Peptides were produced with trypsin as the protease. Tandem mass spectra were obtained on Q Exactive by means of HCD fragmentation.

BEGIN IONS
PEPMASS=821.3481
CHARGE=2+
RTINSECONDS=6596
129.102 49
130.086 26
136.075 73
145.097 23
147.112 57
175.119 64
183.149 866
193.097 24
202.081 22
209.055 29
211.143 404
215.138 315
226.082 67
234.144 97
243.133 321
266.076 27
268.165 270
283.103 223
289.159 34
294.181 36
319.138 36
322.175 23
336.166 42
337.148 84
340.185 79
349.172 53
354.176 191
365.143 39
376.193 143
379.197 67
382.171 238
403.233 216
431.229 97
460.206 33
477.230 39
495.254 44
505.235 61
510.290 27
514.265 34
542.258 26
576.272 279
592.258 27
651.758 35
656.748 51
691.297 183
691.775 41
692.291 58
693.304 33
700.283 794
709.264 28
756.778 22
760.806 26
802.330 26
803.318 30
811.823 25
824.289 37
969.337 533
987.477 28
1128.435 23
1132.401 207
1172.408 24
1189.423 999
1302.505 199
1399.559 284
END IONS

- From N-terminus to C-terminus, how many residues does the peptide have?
  Residue count: 14.

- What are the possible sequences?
  IEPLGYC(mmts)EDAESNR
Assignment confidence: 99%

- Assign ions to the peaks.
  136.08 imm(Y)
175.12 y1
183.15 int PL-CO
202.08 int SN
211.14 int PL
215.14 a2
243.13 b2
268.17 int PLG
289.16 y2
322.18 b3-H2O
340.19 b3
376.19 y3
431.23 int PLGY
505.24 y4
510.29 b5
576.27 y5
651.76 y11^2
691.30 y6
691.78 y12-NH3^2
700.28 y12^2
709.26 int PLGYC(mmts)E
802.33 y7-H2O
803.32 y7-NH3
969.34 y8
1132.40 y9
1189.42 y10
1302.51 y11
1399.56 y12